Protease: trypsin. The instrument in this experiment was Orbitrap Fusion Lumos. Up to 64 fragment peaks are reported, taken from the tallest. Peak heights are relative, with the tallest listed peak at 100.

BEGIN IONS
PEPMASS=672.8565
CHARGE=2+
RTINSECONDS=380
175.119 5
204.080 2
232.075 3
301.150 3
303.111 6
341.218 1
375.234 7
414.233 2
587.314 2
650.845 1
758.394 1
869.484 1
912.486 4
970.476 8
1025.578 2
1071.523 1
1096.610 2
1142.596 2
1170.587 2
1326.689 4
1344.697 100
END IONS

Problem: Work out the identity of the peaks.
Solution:
175.119  y1 +R
375.234  y3 +TV
587.314  y5 +PD
232.075  b2 +C[Carbamidomethyl]A
303.111  b3 +A
758.394  b7
970.476  b9 +PD
1071.523  b10 +T
1170.587  b11 +V
912.486  y8-NH3
1025.578  y9-NH3
1096.610  y10-NH3
204.080  a2
1142.596  a11
1344.697  precursor

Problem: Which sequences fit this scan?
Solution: C[Carbamidomethyl]AALSVRPDTVR - 0.99

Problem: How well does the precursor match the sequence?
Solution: The m/z calculates to 672.8563, so the error is +0.4 ppm.